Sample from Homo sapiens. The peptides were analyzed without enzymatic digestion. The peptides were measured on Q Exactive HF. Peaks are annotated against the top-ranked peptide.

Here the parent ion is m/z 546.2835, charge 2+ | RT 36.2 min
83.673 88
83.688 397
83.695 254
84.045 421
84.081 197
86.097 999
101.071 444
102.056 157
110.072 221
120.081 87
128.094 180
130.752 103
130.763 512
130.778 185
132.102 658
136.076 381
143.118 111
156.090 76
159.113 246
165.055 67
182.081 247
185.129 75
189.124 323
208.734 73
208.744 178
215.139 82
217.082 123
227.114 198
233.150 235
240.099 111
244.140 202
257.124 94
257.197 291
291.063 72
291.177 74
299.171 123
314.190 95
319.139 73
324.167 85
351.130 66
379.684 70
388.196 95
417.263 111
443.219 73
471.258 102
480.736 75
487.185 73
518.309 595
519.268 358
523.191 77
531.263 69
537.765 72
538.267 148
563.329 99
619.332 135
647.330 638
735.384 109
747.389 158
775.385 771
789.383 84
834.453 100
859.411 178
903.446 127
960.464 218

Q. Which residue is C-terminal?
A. Leucine or isoleucine, L/I.

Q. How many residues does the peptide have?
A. 9 residues long.

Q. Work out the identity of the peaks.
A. 132.10 y1, 189.12 y2, 244.14 b2, 519.27 b4, 647.33 b5, 324.17 b5²⁺, 775.39 b6, 388.20 b6²⁺, 903.45 b7, 960.46 b8, 480.74 b8²⁺, 299.17 y3-H2O, 227.11 b2-NH3, 379.68 b6-NH3²⁺, 443.22 b7-H2O²⁺, 619.33 a5, 747.39 a6, 537.77 precursor-NH3²⁺, 84.05 Imm-Q-NH3, 86.10 Imm-L/I, 101.07 Imm-Q, 120.08 Imm-F

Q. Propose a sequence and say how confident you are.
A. SRFQQQQGL
Match probability: 0.99
Next best: -

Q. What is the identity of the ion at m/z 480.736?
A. That peak, m/z 480.736, is b8²⁺: the first 8 residues (SRFQQQQG), charge 2+.

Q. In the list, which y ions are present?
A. y1 and y2.

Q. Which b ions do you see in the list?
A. b2, b4, b5, b6, b7 and b8.

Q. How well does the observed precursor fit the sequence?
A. Calculated m/z 546.2833 implies an error of +0.4 ppm.